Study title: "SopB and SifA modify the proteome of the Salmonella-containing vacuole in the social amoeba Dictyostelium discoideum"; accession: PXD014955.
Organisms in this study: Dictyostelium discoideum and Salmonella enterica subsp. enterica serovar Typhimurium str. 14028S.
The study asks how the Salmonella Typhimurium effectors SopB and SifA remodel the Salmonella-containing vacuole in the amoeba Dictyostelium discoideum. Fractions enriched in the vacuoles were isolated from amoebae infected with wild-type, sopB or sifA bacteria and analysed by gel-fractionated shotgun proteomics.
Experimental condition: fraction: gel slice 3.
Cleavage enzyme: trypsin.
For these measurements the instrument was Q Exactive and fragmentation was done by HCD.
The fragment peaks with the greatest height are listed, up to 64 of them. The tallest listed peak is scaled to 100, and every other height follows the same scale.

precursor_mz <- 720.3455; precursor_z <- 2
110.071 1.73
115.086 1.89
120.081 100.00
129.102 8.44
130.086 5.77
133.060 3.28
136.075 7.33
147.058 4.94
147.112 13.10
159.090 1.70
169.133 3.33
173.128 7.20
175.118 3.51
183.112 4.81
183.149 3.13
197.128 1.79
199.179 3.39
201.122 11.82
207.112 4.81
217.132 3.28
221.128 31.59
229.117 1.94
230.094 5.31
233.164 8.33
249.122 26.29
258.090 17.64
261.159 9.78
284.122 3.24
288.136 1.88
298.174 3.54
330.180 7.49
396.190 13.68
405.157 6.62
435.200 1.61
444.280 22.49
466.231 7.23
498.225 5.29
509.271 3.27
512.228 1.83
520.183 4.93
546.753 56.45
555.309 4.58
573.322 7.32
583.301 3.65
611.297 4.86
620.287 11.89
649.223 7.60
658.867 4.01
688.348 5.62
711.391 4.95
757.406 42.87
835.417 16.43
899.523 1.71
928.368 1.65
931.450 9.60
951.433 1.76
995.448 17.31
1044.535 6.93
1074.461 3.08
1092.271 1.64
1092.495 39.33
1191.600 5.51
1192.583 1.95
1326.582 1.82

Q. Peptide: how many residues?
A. Peptide length = 12 residues.

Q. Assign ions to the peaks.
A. y1 at 147.112; y4 at 444.280; y5 at 573.322; y6 at 688.348; y7 at 835.417; y8 at 995.448; y8^2+ at 498.225; y9 at 1092.495; y9^2+ at 546.753; y10^2+ at 620.287; b2 at 201.122; y1-18 at 129.102; y1-17 at 130.086; y5-18 at 555.309; b2-18 at 183.112; b3-18 at 330.180; a2 at 173.128; int. PC(cam)-28 at 230.094; int. PC(cam) at 258.090; int. PSL at 298.174; int. FPC(cam) at 405.157; int. PC(cam)FD at 520.183; int. PC(cam)FDE at 649.223; immonium F at 120.081

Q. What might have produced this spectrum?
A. LSFPC(cam)FDEPSLK
Confidence: 99%

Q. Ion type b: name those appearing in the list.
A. b2.

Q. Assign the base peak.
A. The signal at m/z 120.081 is annotated immonium F: the immonium ion of phenylalanine.

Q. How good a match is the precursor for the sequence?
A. Calculated m/z: 720.3474; error: -2.6 ppm.